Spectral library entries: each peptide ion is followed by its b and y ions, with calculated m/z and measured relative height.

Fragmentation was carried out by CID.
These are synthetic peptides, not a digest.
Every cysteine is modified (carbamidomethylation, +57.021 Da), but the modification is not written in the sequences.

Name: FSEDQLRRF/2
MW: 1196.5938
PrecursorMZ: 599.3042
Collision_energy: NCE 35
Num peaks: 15
235.11 2 b2
296.19 2 y4^2
322.19 7 y2
417.73 15 y6^2
438.71 1 b7^2
478.29 2 y3
479.18 5 b4
482.25 9 y7^2
516.76 18 b8^2
525.77 100 y8^2
591.37 42 y4
719.43 4 y5
720.32 2 b6
876.42 5 b7
1050.53 2 y8

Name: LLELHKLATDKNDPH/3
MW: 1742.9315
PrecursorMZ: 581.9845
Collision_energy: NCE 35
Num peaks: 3
253.13 9 y2
746.41 100 b13^2
759.39 4 y13^2

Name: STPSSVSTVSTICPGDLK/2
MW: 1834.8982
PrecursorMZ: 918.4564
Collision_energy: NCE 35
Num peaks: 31
260.20 1 y2
373.17 1 b4
375.22 1 y3
432.25 2 y4
529.30 37 y5
559.27 3 b6
646.30 2 b7
689.33 78 y6
732.37 2 y14^2
747.35 3 b8
775.89 2 y15^2
802.41 20 y7
824.42 100 y16^2
846.42 15 b9
874.94 5 y17^2
903.46 18 y8
933.45 2 b10
990.49 83 y9
1034.50 2 b11
1089.56 16 y10
1147.58 13 b12
1190.61 12 y11
1277.64 37 y12
1307.61 18 b13
1376.71 7 y13
1404.67 1 b14
1461.69 2 b15
1463.74 3 y14
1576.72 6 b16
1647.83 2 y16
1689.80 4 b17

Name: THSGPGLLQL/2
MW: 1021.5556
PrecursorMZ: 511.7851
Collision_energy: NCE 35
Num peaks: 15
239.11 3 b2
260.16 17 y2
326.15 2 b3
373.24 21 y3
382.21 29 b8^2
383.17 11 b4
446.24 100 b9^2
480.22 3 b5
537.24 2 b6
640.40 3 y6
650.33 45 b7
697.42 1 y7
763.41 50 b8
784.46 3 y8
891.47 10 b9

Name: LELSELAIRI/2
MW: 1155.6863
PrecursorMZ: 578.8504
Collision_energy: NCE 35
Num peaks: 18
243.13 13 b2
288.20 16 y2
356.22 6 b3
401.29 11 y3
443.25 4 b4
457.79 2 y8^2
472.32 14 y4
513.30 100 b9^2
522.31 3 y9^2
572.29 14 b5
585.41 6 y5
685.38 4 b6
714.45 5 y6
756.41 7 b7
801.48 10 y7
869.50 7 b8
914.57 16 y8
1025.60 4 b9

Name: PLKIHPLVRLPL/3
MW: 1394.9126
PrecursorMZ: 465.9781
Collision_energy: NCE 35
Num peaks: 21
211.14 7 b2
229.15 5 y2
295.19 6 b5^2
339.24 4 b3
343.72 2 b6^2
400.26 12 b7^2
404.28 100 y7^2
449.80 2 b8^2
452.32 7 b4
472.81 5 y8^2
498.34 3 y4
527.85 2 b9^2
529.35 7 y9^2
584.39 3 b10^2
589.38 31 b5
593.40 34 y10^2
597.41 28 y5
632.92 2 b11^2
649.94 38 y11^2
710.49 6 y6
807.55 15 y7

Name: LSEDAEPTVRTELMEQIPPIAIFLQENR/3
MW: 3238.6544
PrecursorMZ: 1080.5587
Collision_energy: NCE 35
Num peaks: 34
546.26 2 y4
645.27 2 b6
649.37 61 y11^2
659.35 3 y5
705.91 2 y12^2
786.88 2 b14^2
806.42 8 y6
843.37 1 b8
851.40 4 b15^2
899.98 2 y15^2
915.43 23 b16^2
919.50 5 y7
942.44 2 b9
971.97 60 b17^2
990.54 9 y8
1020.50 4 b18^2
1103.62 2 y9
1125.57 4 b20^2
1149.62 1 y19^2
1161.09 3 b21^2
1200.67 6 y10
1217.63 4 b22^2
1291.16 2 b23^2
1297.73 85 y11
1298.20 100 y22^2
1328.63 2 b12
1347.71 2 b24^2
1362.72 2 y23^2
1410.81 3 y12
1411.74 6 b25^2
1441.72 2 b13
1476.26 1 b26^2
1572.76 2 b14
1942.94 9 b17

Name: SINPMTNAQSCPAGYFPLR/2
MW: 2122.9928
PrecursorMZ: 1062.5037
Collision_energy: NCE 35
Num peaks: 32
385.26 16 y3
412.22 1 b4
532.32 26 y4
543.26 1 b5
644.31 4 b6
695.39 6 y5
740.85 5 y13^2
752.41 19 y6
758.35 3 b7
791.38 2 y14^2
823.45 3 y7
829.39 5 b8
856.90 2 y15^2
905.42 100 y16^2
920.50 57 y8
957.45 7 b9
962.45 38 y17^2
1018.99 4 y18^2
1044.48 35 b10
1080.53 18 y9
1167.56 32 y10
1204.51 12 b11
1295.62 19 y11
1366.66 13 y12
1372.60 4 b13
1429.62 2 b14
1480.70 13 y13
1581.75 8 y14
1592.68 12 b15
1739.75 10 b16
1809.84 3 y16
1949.89 2 b18